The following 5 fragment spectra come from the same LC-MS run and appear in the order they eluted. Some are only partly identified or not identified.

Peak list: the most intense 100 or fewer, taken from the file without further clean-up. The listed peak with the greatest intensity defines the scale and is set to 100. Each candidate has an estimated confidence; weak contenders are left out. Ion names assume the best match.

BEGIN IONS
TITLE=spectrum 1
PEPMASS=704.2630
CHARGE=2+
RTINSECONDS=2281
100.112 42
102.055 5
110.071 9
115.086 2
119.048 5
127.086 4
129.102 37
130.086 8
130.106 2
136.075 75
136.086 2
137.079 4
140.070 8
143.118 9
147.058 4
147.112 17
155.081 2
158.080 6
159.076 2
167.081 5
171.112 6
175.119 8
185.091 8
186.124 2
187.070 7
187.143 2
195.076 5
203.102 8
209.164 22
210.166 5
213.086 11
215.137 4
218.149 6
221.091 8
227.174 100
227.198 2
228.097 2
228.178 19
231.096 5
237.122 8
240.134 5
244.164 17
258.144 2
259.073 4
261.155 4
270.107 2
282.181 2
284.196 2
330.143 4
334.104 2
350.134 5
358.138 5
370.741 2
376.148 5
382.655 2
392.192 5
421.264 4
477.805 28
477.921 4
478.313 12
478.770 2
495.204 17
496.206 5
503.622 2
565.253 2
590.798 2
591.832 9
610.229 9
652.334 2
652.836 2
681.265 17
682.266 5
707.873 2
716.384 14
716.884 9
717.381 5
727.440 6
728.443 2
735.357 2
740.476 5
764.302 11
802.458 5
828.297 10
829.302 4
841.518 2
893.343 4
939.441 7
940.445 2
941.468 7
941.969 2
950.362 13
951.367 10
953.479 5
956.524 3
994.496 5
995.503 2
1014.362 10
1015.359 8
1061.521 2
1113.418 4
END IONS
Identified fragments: 136.075 -> immonium Y; 129.102 -> y1-H2O; 495.204 -> y4; 681.265 -> y6; 147.112 -> y1; 950.362 -> y9-CH4SO; 764.302 -> y7-CH4SO; 213.086 -> b2-H2O; 951.367 -> y9-CH4SO iso1; 1014.362 -> y9; 828.297 -> y7; 610.229 -> y5; 130.086 -> y1-NH3; 203.102 -> a2; 1015.359 -> y9 iso1; 218.149 -> y2; 682.266 -> y6 iso1; 496.206 -> y4 iso1; 350.134 -> int(YGE); 102.055 -> a1; 392.192 -> y3; 376.148 -> b3-H2O; 231.096 -> b2; 137.079 -> immonium Y iso1; 829.302 -> y7 iso1; 893.343 -> y8-CH4SO; 334.104 -> int(GEM[Oxidation]); 130.106 -> y1-H2O iso1
Matches:
* ETYGEM[Oxidation]ADCC[Propionamide]AK - 75%
* other - 25%
Observed mass: 1406.511 Da

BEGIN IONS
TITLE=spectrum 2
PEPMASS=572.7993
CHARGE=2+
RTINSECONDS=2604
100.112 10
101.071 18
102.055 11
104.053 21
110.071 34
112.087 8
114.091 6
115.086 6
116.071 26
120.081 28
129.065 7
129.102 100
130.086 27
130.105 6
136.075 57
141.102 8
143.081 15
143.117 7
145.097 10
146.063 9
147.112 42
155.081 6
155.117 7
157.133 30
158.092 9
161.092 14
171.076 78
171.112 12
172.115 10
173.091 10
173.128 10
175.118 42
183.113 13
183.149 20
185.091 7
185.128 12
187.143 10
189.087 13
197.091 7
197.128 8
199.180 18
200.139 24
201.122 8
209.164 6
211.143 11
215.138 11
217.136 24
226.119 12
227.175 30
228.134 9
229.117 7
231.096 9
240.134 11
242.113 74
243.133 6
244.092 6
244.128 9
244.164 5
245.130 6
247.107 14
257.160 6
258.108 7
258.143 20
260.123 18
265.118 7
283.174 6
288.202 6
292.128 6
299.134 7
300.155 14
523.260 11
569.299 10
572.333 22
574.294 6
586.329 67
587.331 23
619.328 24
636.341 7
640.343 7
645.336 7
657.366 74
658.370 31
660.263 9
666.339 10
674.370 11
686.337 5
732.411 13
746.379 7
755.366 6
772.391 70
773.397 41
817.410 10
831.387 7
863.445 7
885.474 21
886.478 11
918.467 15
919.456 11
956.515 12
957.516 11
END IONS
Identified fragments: 171.076 -> b2-H2O; 242.113 -> b3-H2O; 657.366 -> y6; 772.391 -> y7; 586.329 -> y5; 175.118 -> y1; 773.397 -> y7 iso1; 658.370 -> y6 iso1; 587.331 -> y5 iso1; 885.474 -> y8; 260.123 -> b3; 161.092 -> a2; 300.155 -> int(AID); 189.087 -> b2; 956.515 -> y9; 886.478 -> y8 iso1; 957.516 -> y9 iso1; 569.299 -> y5-NH3; 158.092 -> y1-NH3; 112.087 -> immonium R-NH3; 640.343 -> y6-NH3; 299.134 -> int(PSN); 288.202 -> y2; 755.366 -> y7-NH3
Matches:
* STAIDAPSNLR - 99%
Species: Homo sapiens
Observed mass: 1143.584 Da
Cleavage: one end was not made by the enzyme

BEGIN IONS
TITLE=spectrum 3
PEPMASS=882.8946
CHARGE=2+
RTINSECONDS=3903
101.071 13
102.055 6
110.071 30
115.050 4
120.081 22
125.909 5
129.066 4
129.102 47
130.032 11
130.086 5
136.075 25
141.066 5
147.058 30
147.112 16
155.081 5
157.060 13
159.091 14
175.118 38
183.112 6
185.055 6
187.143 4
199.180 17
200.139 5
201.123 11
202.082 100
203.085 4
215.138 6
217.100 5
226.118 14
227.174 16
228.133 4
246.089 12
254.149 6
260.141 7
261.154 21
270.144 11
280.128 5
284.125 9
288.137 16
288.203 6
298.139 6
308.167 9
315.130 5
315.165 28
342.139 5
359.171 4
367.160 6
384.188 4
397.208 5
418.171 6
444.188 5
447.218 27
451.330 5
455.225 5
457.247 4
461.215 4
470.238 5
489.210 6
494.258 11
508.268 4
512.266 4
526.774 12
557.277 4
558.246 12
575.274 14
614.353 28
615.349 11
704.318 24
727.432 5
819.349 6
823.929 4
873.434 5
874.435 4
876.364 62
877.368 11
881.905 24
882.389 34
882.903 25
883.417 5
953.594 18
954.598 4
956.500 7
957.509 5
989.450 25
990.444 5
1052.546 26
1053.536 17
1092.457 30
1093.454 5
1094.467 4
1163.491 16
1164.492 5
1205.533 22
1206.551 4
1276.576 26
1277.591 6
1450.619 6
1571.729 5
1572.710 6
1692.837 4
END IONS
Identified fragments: 202.082 -> b2; 876.364 -> y8; 129.102 -> y1-H2O; 1092.457 -> y10; 315.165 -> b3; 447.218 -> y4; 1276.576 -> y12; 989.450 -> y9; 704.318 -> y6; 1205.533 -> y11; 261.154 -> y2; 147.112 -> y1; 288.137 -> int(ALC); 575.274 -> y5; 101.071 -> immonium Q; 558.246 -> y5-NH3; 877.368 -> y8 iso1; 819.349 -> y7; 1450.619 -> y13; 102.055 -> immonium E; 489.210 -> b4; 185.055 -> b2-NH3; 298.139 -> b3-NH3; 1093.454 -> y10 iso1; 130.086 -> y1-NH3; 315.130 -> int(EQG); 990.444 -> y9 iso1; 359.171 -> int(LC[Propionamide]A); 461.215 -> a4; 203.085 -> b2 iso1; 1094.467 -> y10 iso2
Matches:
* SNLC[Propionamide]ALCIGDEQGENK - 75%
* other - 25%
Observed mass: 1763.775 Da

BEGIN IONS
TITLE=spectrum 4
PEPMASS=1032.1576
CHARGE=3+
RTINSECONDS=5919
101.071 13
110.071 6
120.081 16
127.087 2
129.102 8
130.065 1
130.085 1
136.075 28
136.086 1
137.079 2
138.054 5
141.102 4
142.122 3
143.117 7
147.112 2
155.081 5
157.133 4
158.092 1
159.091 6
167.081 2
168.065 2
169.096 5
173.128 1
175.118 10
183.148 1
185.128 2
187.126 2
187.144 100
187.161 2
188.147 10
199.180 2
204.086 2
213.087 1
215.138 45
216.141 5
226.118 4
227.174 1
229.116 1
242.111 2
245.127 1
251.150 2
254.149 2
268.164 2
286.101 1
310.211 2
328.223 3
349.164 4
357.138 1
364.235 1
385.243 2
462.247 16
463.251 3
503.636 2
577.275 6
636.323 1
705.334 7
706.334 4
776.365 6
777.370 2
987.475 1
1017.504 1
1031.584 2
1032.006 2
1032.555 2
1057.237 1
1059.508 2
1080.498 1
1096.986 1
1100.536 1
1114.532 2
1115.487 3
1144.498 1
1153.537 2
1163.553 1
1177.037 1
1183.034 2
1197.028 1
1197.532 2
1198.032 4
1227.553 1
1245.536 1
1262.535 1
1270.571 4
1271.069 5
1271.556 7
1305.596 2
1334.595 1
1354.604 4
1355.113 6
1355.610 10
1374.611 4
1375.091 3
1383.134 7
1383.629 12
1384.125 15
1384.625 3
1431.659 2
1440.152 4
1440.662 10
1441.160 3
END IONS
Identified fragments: 187.144 -> a2; 215.138 -> b2; 136.075 -> immonium Y; 120.081 -> immonium F; 462.247 -> y3; 101.071 -> immonium Q; 1440.662 -> y27 2+; 188.147 -> a2 iso1; 175.118 -> y1; 705.334 -> y5; 110.071 -> immonium H; 577.275 -> y4; 776.365 -> y6; 155.081 -> int(GP); 216.141 -> b2 iso1; 169.096 -> int(PA); 349.164 -> y2; 141.102 -> int(PA-CO); 226.118 -> int(GPA); 706.334 -> y5 iso1; 1198.032 -> y22 2+; 157.133 -> int(AL-CO); 463.251 -> y3 iso1; 328.223 -> b3; 1441.160 -> y27 2+ iso1; 199.180 -> int(LL-CO); 185.128 -> int(AL); 310.211 -> b3-H2O; 385.243 -> b4; 1431.659 -> y27-H2O 2+; 268.164 -> int(LGP); 777.370 -> y6 iso1; 127.087 -> int(GP-CO); 137.079 -> immonium Y iso1; 227.174 -> int(LL); 158.092 -> y1-NH3; 229.116 -> int(DL)
Matches:
* TLLGPAFAECHALVDSTAYLAACAQDLC[Propionamide]R - 40%
* other - 60%
Observed mass: 3093.451 Da

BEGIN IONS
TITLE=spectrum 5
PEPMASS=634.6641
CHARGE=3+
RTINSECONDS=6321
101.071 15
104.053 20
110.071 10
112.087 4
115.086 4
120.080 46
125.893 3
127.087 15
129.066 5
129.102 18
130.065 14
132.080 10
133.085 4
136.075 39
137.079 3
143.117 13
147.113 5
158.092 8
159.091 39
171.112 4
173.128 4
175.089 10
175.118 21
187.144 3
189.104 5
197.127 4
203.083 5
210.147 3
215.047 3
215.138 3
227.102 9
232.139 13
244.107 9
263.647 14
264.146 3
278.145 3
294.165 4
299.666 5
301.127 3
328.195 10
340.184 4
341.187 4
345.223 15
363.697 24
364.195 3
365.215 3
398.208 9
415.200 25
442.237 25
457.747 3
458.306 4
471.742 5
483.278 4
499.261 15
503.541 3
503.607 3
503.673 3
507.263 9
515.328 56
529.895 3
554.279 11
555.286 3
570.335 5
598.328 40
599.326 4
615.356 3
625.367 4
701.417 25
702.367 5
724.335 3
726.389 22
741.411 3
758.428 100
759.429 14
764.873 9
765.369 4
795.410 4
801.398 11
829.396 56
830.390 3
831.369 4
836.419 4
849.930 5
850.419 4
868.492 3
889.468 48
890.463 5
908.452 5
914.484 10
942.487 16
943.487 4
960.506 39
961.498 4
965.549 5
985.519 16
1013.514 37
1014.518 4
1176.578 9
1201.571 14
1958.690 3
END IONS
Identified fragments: 758.428 -> y7; 515.328 -> y5; 829.396 -> b8; 889.468 -> y8; 598.328 -> b6; 159.091 -> immonium W; 960.506 -> y9; 1013.514 -> b10; 415.200 -> b8 2+; 442.237 -> b4; 363.697 -> b7 2+; 726.389 -> b7; 175.118 -> y1; 104.053 -> immonium M; 985.519 -> a10; 942.487 -> b9; 127.087 -> b2-NH3 2+; 101.071 -> immonium Q; 499.261 -> b5; 345.223 -> y3; 759.429 -> y7 iso1; 1201.571 -> b12; 143.117 -> int(LG-CO); 232.139 -> y2; 801.398 -> a8; 914.484 -> a9; 175.089 -> int(AM-CO); 328.195 -> y3-NH3; 507.263 -> b10 2+; 244.107 -> int(GW); 158.092 -> y1-NH3; 570.335 -> a6; 702.367 -> y13 2+; 203.083 -> int(AM); 471.742 -> b9 2+; 299.666 -> b6 2+; 171.112 -> int(LG); 1014.518 -> b10 iso1; 943.487 -> b9 iso1; 458.306 -> y4; 112.087 -> immonium R-NH3; 741.411 -> y7-NH3; 301.127 -> int(GWG); 364.195 -> b7 2+ iso1
Matches:
* RLGN[Deamidated]GVQCLAMGWGLLGR - 90%
Species: Homo sapiens
Observed mass: 1900.970 Da

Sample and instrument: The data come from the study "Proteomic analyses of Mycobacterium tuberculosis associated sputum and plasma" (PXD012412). The study's record names Mycobacterium tuberculosis and Homo sapiens. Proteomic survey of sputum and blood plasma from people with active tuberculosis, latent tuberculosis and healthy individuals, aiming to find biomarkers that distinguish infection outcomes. Experimental condition: extract: FASP tryptic digest. The digest was prepared with trypsin. How were the spectra acquired? On Q Exactive, using HCD.